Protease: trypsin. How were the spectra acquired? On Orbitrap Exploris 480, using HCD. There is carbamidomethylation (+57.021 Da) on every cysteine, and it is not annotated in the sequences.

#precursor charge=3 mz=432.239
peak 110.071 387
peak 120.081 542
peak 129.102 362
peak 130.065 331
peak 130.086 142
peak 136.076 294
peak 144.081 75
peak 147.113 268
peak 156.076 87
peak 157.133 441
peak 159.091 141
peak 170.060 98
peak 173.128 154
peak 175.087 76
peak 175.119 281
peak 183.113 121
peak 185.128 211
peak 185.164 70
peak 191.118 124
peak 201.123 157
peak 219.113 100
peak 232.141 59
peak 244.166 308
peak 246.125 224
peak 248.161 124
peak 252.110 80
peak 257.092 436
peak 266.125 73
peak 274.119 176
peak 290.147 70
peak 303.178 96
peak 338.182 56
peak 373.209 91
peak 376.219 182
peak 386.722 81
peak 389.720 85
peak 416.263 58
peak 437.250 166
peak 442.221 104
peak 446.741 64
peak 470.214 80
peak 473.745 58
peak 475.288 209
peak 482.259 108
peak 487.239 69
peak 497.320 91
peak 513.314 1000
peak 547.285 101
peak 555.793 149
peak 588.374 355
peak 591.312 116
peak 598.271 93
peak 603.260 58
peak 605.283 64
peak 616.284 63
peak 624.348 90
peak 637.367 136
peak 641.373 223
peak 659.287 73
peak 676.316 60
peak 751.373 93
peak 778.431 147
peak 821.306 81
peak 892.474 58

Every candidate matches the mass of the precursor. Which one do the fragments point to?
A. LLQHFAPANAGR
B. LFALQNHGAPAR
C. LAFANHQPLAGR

Option C: LAFANHQPLAGR. Matched b and y ion counts: 4 for A, 3 for B and 14 for C.

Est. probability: 99%
Annotated peaks: imm(H) 110.071; imm(F) 120.081; a2 157.133; y1 175.119; b2 185.128; internal AF-CO 191.118; internal AF 219.113; y2 232.141; internal NH 252.110; internal HQ 266.125; y3 303.178; y7 2+ 389.720; y4 416.263; y8 2+ 446.741; internal FANH 470.214; y9-NH3 2+ 473.745; y9 2+ 482.259; y5 513.314; y10-NH3 2+ 547.285; y10 2+ 555.793; y11 2+ 591.312; y6-NH3 624.348; y6 641.373; y7 778.431; y8 892.474